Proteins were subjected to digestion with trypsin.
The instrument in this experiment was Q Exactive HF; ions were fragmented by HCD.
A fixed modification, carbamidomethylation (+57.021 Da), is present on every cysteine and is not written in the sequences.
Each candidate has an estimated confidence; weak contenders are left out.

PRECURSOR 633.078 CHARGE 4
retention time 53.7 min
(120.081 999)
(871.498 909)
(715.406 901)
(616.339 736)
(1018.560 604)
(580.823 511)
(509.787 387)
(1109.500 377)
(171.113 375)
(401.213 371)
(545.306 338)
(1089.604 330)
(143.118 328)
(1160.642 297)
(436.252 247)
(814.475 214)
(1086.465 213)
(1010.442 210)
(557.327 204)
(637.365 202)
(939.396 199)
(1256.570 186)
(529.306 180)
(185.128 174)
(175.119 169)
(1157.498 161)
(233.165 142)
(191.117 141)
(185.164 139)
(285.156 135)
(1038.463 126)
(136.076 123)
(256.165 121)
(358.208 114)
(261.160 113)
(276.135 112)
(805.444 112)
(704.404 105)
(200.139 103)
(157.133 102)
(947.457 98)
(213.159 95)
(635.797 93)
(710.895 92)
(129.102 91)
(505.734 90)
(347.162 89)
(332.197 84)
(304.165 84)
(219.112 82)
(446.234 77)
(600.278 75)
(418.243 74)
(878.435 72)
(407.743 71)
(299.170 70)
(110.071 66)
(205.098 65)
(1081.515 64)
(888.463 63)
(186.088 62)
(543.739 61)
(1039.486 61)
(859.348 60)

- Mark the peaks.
  y1 +R 175.119, y2 +E 304.165, y3 +P 401.213, y4 +K 529.306, y5 +S 616.339, y6 +V 715.406, y6++ 358.208, y7 +V 814.475, y7++ 407.743, y8 +G 871.498, y8++ 436.252, y9 +F 1018.560, y9++ 509.787, y10 +A 1089.604, y10++ 545.306, y11 +A 1160.642, y11++ 580.823, y12++ +L 637.365, y13++ +F 710.895, b2 +VA 171.113, b3 +N 285.156, b8 878.435, b9 +C 1038.463, b10 +A 1109.500, b11 +F 1256.570, a2 143.118, int(LA-CO) 157.133, int(LA) 185.128, int(AN) 186.088, int(AF-CO) 191.117, int(FG) 205.098, int(AF) 219.112, int(FL-CO) 233.165, int(LAA) 256.165, int(FL) 261.160, int(AFG) 276.135, int(ANI) 299.170, int(AFL) 332.197, H immonium 110.071, F immonium 120.081

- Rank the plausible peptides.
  {"VANILHDDCAFLAAFGVVSKPER": 0.99}

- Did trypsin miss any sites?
  Missed sites: 0.

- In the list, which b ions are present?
  b2, b3, b8, b9, b10 and b11.

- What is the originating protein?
  Endoplasmic reticulum resident protein 44 (ERP44, Q3T0L2), residues 181 to 203.